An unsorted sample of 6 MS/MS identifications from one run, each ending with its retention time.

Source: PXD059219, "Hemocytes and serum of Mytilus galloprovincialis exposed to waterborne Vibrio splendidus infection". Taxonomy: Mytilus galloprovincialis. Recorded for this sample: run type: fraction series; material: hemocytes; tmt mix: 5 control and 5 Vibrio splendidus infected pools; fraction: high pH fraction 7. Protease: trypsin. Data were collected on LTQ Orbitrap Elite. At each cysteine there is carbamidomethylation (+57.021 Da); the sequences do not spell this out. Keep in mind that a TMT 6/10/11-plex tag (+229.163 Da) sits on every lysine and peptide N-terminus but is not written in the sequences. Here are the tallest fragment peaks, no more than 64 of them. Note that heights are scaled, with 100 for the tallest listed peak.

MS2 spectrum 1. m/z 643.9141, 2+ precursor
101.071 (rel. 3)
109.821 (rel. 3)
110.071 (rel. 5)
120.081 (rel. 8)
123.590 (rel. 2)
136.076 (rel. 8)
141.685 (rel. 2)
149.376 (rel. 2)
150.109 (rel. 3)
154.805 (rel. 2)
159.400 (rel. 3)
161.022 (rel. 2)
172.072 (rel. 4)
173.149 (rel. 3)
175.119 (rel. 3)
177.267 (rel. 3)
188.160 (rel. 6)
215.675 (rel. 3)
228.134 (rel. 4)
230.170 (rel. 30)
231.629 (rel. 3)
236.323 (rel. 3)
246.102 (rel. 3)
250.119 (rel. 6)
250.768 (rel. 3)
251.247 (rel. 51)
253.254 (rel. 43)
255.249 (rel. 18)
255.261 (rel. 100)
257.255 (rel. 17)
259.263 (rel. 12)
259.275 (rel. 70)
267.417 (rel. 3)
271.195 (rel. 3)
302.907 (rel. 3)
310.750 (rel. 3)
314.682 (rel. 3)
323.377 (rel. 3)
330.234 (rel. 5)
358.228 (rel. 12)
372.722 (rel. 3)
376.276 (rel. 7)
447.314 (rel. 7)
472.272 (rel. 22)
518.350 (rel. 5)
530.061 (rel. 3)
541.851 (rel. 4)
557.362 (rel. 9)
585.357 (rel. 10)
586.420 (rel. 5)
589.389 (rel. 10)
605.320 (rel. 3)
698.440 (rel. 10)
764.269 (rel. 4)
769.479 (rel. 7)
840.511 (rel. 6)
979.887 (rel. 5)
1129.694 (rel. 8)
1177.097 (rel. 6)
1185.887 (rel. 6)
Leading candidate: QNIIAAAK
Confidence in the match: 0.99
Ion assignments: 230.170 [tag ion] | 472.272 [b(2)+] | 358.228 [b(1)+] | 589.389 [y(4)+] | 698.440 [b(4)+] | 585.357 [b(3)+] | 557.362 [a(3)+] | 769.479 [b(5)+] | 376.276 [y(1)+] | 447.314 [y(2)+] | 840.511 [b(6)+] | 518.350 [y(3)+] | 330.234 [a(1)+] | 101.071 [Imm-Q]
RT (min): 87.1

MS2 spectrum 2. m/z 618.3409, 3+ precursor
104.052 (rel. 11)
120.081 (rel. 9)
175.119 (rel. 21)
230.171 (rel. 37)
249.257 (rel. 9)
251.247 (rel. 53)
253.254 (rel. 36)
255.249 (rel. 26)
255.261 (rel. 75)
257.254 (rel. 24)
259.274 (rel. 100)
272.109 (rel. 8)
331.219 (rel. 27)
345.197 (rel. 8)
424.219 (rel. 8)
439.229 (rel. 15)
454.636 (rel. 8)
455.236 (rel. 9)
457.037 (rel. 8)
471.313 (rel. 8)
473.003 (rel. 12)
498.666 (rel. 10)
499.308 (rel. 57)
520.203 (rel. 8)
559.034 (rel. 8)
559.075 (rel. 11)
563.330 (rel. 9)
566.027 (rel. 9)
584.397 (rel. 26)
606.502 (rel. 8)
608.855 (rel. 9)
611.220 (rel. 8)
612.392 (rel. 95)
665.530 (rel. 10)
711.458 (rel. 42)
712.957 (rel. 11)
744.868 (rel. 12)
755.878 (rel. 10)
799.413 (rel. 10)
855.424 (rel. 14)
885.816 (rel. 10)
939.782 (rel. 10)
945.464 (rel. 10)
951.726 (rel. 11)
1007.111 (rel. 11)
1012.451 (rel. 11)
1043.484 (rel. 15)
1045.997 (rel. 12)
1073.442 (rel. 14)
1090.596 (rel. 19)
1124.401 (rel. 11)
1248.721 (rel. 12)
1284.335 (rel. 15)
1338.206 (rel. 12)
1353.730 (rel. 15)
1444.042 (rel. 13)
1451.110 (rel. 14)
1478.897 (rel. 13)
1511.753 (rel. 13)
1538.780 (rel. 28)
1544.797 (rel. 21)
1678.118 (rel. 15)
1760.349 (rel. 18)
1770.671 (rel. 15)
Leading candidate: TPALVVGMTSLDTYR
Confidence in the match: 0.99
Ion assignments: 612.392 [b(4)+] | 499.308 [b(3)+] | 711.458 [b(5)+] | 230.171 [tag ion] | 331.219 [b(1)+] | 584.397 [a(4)+] | 175.119 [y(1)+] | 1043.484 [y(9)+] | 439.229 [y(3)+] | 855.424 [y(7)+] | 104.052 [Imm-M] | 471.313 [a(3)+]
RT (min): 149.3

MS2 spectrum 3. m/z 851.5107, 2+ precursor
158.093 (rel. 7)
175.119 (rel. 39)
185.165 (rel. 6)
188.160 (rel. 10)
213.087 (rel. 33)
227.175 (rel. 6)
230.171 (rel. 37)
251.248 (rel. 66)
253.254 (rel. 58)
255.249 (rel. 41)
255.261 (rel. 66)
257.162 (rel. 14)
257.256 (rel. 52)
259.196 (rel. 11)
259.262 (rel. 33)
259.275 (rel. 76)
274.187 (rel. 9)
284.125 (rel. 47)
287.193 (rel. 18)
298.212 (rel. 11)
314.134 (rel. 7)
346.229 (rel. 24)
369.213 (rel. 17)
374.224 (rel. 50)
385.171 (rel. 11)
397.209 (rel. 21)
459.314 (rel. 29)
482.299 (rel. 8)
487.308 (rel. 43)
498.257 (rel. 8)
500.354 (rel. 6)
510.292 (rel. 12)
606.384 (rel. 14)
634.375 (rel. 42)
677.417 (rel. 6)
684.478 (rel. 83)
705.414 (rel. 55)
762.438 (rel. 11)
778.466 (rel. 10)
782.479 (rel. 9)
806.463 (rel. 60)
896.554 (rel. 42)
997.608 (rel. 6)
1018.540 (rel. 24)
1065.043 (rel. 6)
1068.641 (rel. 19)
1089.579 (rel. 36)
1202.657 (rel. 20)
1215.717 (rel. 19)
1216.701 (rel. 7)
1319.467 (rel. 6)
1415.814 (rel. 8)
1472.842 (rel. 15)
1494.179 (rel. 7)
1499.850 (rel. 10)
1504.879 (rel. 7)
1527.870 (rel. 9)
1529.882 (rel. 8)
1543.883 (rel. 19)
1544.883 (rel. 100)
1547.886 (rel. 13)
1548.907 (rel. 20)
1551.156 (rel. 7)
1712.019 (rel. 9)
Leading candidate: GSIFATPDAIIIVR
Confidence in the match: 0.99
Ion assignments: 684.478 [y(6)+] | 806.463 [b(6)+] | 705.414 [b(5)+] | 374.224 [b(2)+] | 284.125 [PDA internal] | 487.308 [b(3)+] | 634.375 [b(4)+] | 896.554 [y(8)+] | 175.119 [y(1)+] | 230.171 [tag ion] | 1089.579 [b(9)+] | 213.087 [PD internal] | 459.314 [a(3)+] | 1018.540 [b(8)+] | 346.229 [a(2)+] | 397.209 [PDAI internal] | 1202.657 [b(10)+] | 1068.641 [y(10)+] | 1215.717 [y(11)+] | 287.193 [b(1)+] | 606.384 [a(4)+] | 257.162 [y(2)-NH3+] | 510.292 [PDAII internal] | 298.212 [AII internal] | 259.196 [a(1)+] | 385.171 [ATPD internal] | 778.466 [a(6)+] | 274.187 [y(2)+] | 782.479 [y(7)-NH3+] | 1415.814 [y(13)+] | 158.093 [y(1)-NH3+] | 314.134 [TPD internal] | 500.354 [y(4)+] | 677.417 [a(5)+] | 997.608 [y(9)+] | 227.175 [II internal]
RT (min): 161.2

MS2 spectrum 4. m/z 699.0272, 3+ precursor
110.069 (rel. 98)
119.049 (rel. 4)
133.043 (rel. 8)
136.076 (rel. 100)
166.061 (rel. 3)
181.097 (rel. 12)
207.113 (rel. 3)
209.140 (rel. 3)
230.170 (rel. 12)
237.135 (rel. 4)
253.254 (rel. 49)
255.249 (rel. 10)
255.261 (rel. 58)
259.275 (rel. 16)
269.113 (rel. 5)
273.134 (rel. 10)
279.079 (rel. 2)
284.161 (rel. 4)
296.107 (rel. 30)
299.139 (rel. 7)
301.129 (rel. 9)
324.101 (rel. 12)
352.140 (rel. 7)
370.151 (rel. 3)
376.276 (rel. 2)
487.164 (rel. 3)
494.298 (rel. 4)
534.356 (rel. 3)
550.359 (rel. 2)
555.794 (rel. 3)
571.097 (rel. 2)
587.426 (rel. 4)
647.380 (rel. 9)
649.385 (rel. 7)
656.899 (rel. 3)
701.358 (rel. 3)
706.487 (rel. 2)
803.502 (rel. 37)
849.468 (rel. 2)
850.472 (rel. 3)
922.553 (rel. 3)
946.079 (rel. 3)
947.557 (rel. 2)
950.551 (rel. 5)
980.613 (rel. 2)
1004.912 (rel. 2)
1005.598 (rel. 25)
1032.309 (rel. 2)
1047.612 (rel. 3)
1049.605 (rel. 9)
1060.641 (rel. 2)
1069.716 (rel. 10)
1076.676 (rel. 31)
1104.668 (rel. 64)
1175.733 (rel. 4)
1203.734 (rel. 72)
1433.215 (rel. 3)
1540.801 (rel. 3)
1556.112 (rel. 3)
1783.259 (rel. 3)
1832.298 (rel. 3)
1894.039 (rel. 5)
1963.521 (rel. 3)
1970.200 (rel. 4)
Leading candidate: KTDTTVVHYCYYS
Confidence in the match: 0.85
Ion assignments: 136.076 [Imm-Y] | 110.069 [Imm-H] | 1203.734 [b(7)+] | 1104.668 [b(6)+] | 803.502 [b(3)+] | 1076.676 [a(6)+] | 296.107 [YC-CO internal] | 1005.598 [b(5)+] | 230.170 [tag ion] | 324.101 [YC internal] | 273.134 [HY-CO internal] | 301.129 [HY internal] | 133.043 [Imm-C(cam)] | 269.113 [y(2)+] | 587.426 [b(1)+] | 237.135 [VH internal] | 494.298 [b(5)-H2O++] | 1175.733 [a(7)+] | 487.164 [YCY internal] | 209.140 [VH-CO internal]
RT (min): 93.6

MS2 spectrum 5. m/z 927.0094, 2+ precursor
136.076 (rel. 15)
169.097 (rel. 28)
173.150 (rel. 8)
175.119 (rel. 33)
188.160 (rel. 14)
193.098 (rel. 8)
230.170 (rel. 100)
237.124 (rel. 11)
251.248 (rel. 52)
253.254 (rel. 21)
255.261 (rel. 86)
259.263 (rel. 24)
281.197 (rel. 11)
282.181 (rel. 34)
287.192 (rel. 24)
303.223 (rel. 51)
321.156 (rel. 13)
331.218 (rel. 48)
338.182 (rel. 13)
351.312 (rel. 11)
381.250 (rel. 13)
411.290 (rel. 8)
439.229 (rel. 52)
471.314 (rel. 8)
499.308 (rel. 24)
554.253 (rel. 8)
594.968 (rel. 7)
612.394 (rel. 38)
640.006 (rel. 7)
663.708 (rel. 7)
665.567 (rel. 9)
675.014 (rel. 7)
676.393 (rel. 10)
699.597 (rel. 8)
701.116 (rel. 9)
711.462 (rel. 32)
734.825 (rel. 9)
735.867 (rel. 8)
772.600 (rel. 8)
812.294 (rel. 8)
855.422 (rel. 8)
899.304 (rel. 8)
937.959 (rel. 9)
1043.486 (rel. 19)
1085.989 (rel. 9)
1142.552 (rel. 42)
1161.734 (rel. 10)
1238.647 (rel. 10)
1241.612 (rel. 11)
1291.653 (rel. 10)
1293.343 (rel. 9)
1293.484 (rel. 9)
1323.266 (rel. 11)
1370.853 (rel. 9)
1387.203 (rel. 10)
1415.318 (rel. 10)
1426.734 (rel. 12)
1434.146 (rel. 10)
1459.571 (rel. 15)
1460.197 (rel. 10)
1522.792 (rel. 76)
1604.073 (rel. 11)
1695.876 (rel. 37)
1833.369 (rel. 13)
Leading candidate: TPALVVGMTSLDTYR
Confidence in the match: 0.99
Ion assignments: 230.170 [tag ion] | 1522.792 [y(14)+] | 439.229 [y(3)+] | 303.223 [a(1)+] | 331.218 [b(1)+] | 1142.552 [y(10)+] | 612.394 [b(4)+] | 282.181 [PAL internal] | 175.119 [y(1)+] | 711.462 [b(5)+] | 499.308 [b(3)+] | 1043.486 [y(9)+] | 136.076 [Imm-Y] | 321.156 [y(2)-NH3+] | 381.250 [PALV internal] | 338.182 [y(2)+] | 1241.612 [y(11)+] | 855.422 [y(7)+] | 471.314 [a(3)+] | 554.253 [y(4)+]
RT (min): 149.4

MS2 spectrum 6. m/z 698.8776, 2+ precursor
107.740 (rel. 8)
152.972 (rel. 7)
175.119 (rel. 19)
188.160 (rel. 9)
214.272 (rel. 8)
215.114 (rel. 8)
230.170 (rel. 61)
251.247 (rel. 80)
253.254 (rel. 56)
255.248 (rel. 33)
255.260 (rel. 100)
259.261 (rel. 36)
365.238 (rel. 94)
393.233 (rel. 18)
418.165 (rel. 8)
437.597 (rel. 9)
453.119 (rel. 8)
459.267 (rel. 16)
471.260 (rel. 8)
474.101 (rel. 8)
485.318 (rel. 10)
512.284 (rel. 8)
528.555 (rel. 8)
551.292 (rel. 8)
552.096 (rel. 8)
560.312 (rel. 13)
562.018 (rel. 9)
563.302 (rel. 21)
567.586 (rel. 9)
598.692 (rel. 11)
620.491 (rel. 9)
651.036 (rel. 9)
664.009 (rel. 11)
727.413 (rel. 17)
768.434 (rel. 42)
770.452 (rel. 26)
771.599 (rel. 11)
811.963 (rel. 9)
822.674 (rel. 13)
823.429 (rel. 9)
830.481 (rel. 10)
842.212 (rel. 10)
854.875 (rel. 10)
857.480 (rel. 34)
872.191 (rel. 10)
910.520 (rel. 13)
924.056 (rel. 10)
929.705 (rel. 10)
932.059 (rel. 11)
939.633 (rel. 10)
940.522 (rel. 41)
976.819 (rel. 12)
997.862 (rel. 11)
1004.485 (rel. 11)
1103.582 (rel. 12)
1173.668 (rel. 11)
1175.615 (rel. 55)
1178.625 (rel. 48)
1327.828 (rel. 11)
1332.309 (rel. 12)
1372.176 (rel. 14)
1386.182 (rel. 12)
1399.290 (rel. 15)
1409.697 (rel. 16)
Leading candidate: YM[Oxidation]SPLTAGVGR
Confidence in the match: 0.99
Ion assignments: 365.238 [a(1)+] | 230.170 [tag ion] | 940.522 [y(10)-CH4SO+] | 857.480 [y(9)+] | 770.452 [y(8)+] | 563.302 [b(3)-CH4SO+] | 175.119 [y(1)+] | 393.233 [b(1)+] | 459.267 [y(5)+] | 560.312 [y(6)+] | 215.114 [y(2)-NH3+]
RT (min): 90.8